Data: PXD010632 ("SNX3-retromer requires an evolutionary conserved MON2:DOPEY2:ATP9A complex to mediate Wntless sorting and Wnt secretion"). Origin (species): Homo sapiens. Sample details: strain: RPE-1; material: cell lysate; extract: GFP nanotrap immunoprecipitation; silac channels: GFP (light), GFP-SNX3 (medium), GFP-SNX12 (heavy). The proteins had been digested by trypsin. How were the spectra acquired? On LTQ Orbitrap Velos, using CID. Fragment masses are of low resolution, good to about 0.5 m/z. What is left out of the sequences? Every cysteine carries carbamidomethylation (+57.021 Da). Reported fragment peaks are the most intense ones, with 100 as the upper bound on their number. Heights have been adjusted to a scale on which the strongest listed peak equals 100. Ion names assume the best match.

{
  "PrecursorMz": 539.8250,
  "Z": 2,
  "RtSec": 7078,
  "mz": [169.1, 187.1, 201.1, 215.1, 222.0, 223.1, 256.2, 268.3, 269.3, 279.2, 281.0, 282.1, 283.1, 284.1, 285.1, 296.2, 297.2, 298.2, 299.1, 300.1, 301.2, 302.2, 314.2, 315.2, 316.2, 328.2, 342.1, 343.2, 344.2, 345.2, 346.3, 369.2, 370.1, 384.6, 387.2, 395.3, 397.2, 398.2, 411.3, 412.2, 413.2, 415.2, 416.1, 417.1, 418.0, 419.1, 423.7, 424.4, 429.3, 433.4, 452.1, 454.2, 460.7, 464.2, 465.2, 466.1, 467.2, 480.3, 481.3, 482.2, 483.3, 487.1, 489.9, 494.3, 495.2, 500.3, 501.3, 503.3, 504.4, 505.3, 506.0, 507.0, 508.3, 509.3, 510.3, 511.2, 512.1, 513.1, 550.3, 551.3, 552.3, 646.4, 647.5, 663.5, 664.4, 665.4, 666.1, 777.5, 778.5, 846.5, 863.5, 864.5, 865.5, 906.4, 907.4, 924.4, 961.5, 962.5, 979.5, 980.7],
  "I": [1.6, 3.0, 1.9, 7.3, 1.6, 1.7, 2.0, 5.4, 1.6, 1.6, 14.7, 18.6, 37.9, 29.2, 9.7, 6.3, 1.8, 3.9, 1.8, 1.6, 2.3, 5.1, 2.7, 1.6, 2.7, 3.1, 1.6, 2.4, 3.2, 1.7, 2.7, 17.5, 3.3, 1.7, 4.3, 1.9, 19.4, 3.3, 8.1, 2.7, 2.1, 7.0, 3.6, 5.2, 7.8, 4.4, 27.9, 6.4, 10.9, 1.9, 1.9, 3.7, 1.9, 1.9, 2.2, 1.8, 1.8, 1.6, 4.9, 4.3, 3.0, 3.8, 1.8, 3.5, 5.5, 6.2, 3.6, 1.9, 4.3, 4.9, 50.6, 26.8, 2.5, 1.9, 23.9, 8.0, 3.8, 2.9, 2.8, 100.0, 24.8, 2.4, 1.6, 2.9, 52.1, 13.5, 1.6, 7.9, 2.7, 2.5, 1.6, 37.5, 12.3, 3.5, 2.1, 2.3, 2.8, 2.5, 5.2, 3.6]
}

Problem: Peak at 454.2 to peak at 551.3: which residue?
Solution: Measured gap 97.1 versus residue mass 97.1: a match to proline (P).

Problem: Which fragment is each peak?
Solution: a2 at 187.1; b2 at 215.1; y2 at 268.3; b3 at 302.2; a4 at 387.2; b4-H2O at 397.2; b4-H2O+i at 398.2; b4 at 415.2; y7-H2O^2 at 423.7; y3 at 454.2; a5 at 500.3; b5-H2O at 510.3; b5-H2O+i at 511.2; y4 at 551.3; y4+i at 552.3; y5-H2O at 646.4; y5 at 664.4; y5+i at 665.4; y6 at 777.5; y6+i at 778.5; y7-H2O at 846.5; y7 at 864.5; y7+i at 865.5; b8-H2O at 906.4; b8-H2O+i at 907.4; b8 at 924.4; y8-H2O at 961.5; y8 at 979.5; y8+i at 980.7

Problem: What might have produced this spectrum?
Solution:
1. VDSLIPWIK(+8) [99%]

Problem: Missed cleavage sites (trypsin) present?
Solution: No missed sites.